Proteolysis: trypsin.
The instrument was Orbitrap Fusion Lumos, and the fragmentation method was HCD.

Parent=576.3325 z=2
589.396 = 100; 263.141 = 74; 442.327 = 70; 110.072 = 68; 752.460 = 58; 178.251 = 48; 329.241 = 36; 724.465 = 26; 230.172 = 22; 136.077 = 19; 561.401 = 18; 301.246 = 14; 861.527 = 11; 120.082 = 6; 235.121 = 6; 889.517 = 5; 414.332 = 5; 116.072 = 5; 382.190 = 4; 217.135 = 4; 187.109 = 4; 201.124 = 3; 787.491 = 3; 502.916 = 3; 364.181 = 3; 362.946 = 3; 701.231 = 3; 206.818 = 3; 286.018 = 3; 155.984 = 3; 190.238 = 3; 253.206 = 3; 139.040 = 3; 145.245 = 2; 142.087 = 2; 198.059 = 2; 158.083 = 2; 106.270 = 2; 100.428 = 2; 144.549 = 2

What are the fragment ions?
589.396 b3, 263.141 y2, 442.327 b2, 110.072 imm H, 752.460 b4, 329.241 b1, 724.465 a4, 230.172 whole tag, 136.077 imm Y, 561.401 a3, 301.246 a1, 861.527 a5, 120.082 imm F, 235.121 int HP, 889.517 b5, 414.332 a2, 382.190 y3-H2O

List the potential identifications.
[+229.1629]-VLFYHPF, probability 90%

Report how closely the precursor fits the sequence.
Error +11.0 ppm vs. calculated m/z 576.3262.

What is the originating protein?
isochorismate synthase (Dhaf_0469, B8FTY7), residues 26 to 32.

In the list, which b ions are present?
b1, b2, b3, b4 and b5.